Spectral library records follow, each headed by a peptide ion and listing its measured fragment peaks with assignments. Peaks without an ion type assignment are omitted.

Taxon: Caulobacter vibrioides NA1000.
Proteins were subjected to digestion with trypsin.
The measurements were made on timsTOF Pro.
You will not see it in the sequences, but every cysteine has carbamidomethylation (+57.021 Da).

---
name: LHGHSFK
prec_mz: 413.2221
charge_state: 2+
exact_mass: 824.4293
peaks:
  - [251.149, 243, "b(2)"]
  - [282.121, 638, "int(GHS)"]
  - [294.182, 228, "y(2)"]
  - [356.685, 346, "y(6)++"]
  - [381.218, 252, "y(3)"]
  - [518.271, 170, "y(4)"]
  - [575.291, 999, "y(5)"]
  - [679.328, 185, "b(6)"]
  - [694.333, 182, "y(6)-H2O"]
  - [712.345, 580, "y(6)"]
Est. probability: 99%

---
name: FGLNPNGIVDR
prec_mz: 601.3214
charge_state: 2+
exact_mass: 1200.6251
peaks:
  - [270.179, 96, "int(GIV)"]
  - [290.143, 55, "y(2)"]
  - [318.181, 117, "b(3)"]
  - [385.711, 73, "y(7)++"]
  - [389.213, 178, "y(3)"]
  - [432.225, 134, "b(4)"]
  - [442.736, 98, "y(8)++"]
  - [559.320, 230, "y(5)"]
  - [673.365, 109, "y(6)"]
  - [770.414, 999, "y(7)"]
  - [884.458, 213, "y(8)"]
Est. probability: 99%

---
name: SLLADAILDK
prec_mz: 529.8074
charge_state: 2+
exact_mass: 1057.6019
peaks:
  - [314.207, 73, "b(3)"]
  - [357.213, 22, "y(3)-H2O"]
  - [371.193, 178, "int(LADA)"]
  - [375.225, 122, "y(3)"]
  - [429.749, 44, "y(8)++"]
  - [486.295, 46, "y(9)++"]
  - [488.308, 42, "y(4)"]
  - [559.347, 74, "y(5)"]
  - [571.307, 52, "b(6)"]
  - [674.371, 114, "y(6)"]
  - [745.409, 999, "y(7)"]
  - [858.492, 659, "y(8)"]
Est. probability: 99%